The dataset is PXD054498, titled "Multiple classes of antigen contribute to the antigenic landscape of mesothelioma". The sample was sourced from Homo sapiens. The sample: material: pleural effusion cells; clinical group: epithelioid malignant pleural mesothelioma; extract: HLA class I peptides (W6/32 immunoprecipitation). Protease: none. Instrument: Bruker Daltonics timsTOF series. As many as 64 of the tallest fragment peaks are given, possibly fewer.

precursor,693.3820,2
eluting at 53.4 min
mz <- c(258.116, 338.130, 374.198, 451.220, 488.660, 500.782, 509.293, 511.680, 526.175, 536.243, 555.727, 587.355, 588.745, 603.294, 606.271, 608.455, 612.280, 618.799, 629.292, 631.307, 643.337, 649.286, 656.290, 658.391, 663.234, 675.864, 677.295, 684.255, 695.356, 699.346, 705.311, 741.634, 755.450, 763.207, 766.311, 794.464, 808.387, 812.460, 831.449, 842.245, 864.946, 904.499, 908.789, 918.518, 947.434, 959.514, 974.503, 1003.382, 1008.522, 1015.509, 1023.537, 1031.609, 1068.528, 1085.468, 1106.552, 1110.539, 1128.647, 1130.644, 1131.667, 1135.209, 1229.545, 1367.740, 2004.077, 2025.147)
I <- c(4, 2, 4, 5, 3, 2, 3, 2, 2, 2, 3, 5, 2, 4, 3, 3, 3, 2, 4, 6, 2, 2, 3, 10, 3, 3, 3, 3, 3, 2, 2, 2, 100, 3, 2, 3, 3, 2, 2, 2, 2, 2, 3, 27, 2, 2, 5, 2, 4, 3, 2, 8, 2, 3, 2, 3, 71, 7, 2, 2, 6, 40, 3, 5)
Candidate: QEPLYPALRLW - 0.99
PTMs: none; Elemental formula: C67H100N16O16; Calculated mass: 1384.7503 Da; Mass error: -0.6 ppm; Share of listed intensity explained: 56%; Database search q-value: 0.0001; Protein: Tripartite motif-containing protein 14 (TRIM14, Q14142); Stretches of unproven order: Q1-E2, L8-W11
Matched peaks:
- y6, 755.450
- y9, 1128.647
- y7, 918.518
- y5, 658.391
- y8, 1031.609
- b5, 631.307
- b4-NH3, 451.220
- y4, 587.355
- b2, 258.116
- b3-NH3, 338.130